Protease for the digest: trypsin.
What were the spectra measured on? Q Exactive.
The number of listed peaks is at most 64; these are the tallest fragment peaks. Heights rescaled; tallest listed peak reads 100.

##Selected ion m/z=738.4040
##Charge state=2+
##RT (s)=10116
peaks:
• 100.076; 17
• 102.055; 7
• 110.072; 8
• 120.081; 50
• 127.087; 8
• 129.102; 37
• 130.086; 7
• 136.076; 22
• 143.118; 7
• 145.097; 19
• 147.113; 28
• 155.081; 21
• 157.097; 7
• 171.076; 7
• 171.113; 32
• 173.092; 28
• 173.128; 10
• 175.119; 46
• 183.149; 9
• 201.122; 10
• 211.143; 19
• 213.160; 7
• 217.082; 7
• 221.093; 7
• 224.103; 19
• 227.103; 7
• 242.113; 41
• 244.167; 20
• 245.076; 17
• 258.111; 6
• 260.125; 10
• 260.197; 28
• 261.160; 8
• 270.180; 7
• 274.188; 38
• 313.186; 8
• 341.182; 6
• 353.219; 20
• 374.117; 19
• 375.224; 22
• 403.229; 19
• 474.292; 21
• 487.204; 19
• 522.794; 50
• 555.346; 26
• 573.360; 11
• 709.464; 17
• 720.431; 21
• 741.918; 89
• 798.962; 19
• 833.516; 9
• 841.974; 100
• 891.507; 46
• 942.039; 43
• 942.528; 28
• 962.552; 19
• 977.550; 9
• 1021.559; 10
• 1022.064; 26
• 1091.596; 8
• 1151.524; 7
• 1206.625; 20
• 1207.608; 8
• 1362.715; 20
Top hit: IGVDEEIFVVDLK 99%
Error: +1.0 ppm
Bond coverage: 12 of 12
Stretches of unproven order: none
Assigned peaks: 147.113 [y1]; 260.197 [y2]; 375.224 [y3]; 474.292 [y4]; 573.360 [y5]; 720.431 [y6]; 833.516 [y7]; 962.552 [y8]; 1091.596 [y9]; 1206.625 [y10]; 1362.715 [y12]; 171.113 [b2]; 270.180 [b3]; 129.102 [y1-H2O]; 130.086 [y1-NH3]; 555.346 [y5-H2O]; 143.118 [a2]; 374.117 [int. DEE]; 487.204 [int. DEEI]; 102.055 [imm. E]; 120.081 [imm. F]